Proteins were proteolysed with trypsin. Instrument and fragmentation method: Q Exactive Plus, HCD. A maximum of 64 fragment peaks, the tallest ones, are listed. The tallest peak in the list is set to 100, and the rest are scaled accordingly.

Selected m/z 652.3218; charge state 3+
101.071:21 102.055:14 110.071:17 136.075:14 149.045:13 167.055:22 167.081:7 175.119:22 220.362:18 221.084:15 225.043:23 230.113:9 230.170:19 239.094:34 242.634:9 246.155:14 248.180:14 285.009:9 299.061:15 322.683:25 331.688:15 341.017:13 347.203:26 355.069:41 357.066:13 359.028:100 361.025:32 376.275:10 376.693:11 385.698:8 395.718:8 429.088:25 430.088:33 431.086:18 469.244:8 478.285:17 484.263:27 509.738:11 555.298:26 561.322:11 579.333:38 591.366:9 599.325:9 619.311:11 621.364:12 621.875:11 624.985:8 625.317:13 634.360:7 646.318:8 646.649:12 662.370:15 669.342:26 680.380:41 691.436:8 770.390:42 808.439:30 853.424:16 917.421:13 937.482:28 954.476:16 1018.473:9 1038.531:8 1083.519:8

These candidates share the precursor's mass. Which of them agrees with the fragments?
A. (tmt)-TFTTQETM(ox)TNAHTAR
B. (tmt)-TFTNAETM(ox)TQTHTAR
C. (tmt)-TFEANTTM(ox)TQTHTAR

Best fit: A

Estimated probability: 99%
Assigned peaks: y1 +R = 175.119, y2 +A = 246.155, y3 +T = 347.203, y4 +H = 484.263, y4 2+ = 242.634, y5 +A = 555.298, y6 +N = 669.342, y7 +T = 770.390, y7 2+ = 385.698, y8 +M(ox) = 917.421, y9 +T = 1018.473, y9 2+ = 509.738, b2 +(tmt)-TF = 478.285, b3 +T = 579.333, b4 +T = 680.380, b5 +Q = 808.439, b6 +E = 937.482, b7 +T = 1038.531, y7-H2O 2+ = 376.693, y8-CH4SO = 853.424, y9-CH4SO = 954.476, y10-CH4SO = 1083.519, b3-H2O = 561.322, b4-H2O = 662.370, precursor-H2O 3+ = 646.318, precursor-NH3 3+ = 646.649, Imm-Q = 101.071, Imm-E = 102.055, Imm-H = 110.071, intact tag = 230.170